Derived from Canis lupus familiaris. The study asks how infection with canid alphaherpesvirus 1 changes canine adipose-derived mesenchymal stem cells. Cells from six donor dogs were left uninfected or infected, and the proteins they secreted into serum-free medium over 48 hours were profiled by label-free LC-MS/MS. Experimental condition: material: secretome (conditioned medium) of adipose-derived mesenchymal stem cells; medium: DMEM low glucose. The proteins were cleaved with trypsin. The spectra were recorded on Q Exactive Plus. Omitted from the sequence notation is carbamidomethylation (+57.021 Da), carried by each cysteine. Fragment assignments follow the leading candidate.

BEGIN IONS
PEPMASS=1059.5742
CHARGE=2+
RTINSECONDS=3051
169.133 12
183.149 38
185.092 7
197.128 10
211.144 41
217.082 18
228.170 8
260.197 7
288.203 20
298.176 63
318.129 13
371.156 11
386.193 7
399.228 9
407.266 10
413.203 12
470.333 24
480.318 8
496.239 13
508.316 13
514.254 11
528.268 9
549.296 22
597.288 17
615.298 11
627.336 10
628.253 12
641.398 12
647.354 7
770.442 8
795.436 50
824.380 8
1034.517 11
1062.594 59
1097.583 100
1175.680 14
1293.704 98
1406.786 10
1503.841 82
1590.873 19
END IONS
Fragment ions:
- 169.133: int(PV-CO)
- 183.149: int(PL-CO)
- 185.092: int(SP)
- 197.128: int(PV)
- 211.144: int(PL)
- 217.082: b(2)
- 260.197: y(2)
- 298.176: int(PLS)
- 318.129: b(3)
- 407.266: int(PLPV)
- 470.333: y(4)
- 508.316: int(PLSPL)
- 528.268: b(5)
- 549.296: y(10)^2
- 597.288: b(6)-H2O
- 615.298: b(6)
- 628.253: int(PTEEGN)
- 641.398: y(6)
- 647.354: y(12)^2
- 770.442: y(7)
- 1097.583: y(10)
- 1293.704: y(12)
- 1406.786: y(13)
- 1503.841: y(14)
- 1590.873: y(15)
Best candidate: SETPLSPLPVPTEEGNPLLK - confident
Theoretical neutral mass: 2117.1256 Da; Precursor error: +3.9 ppm; Explained intensity: 73%; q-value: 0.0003; Observed mass: 2117.134 Da